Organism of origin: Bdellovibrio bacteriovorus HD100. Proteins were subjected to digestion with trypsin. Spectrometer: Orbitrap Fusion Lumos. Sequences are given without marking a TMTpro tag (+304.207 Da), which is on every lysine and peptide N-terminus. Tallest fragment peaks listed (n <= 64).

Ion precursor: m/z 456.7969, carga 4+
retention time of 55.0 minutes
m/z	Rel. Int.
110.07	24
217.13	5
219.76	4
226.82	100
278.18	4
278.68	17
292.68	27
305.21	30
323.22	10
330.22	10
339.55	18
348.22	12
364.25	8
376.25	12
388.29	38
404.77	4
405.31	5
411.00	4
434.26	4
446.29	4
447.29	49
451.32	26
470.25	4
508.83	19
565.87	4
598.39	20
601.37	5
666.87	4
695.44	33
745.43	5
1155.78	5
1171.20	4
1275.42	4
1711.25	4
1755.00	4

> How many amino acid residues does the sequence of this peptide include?
8 residues.

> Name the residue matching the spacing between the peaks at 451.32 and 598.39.
gap=147.07; residue=phenylalanine (F); residue mass=147.07

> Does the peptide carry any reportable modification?
No, nothing to report.

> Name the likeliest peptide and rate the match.
AAHKLPFK (99%)

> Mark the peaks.
451.32	y1
598.39	y2
695.44	y3
348.22	y3^2+
404.77	y4^2+
376.25	b1
447.29	b2
292.68	b3^2+
508.83	b4^2+
339.55	b4^3+
110.07	immonium H
305.21	tag ion

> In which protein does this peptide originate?
Large ribosomal subunit protein uL16 (rplP, Q6MJ21), residues 121 to 128.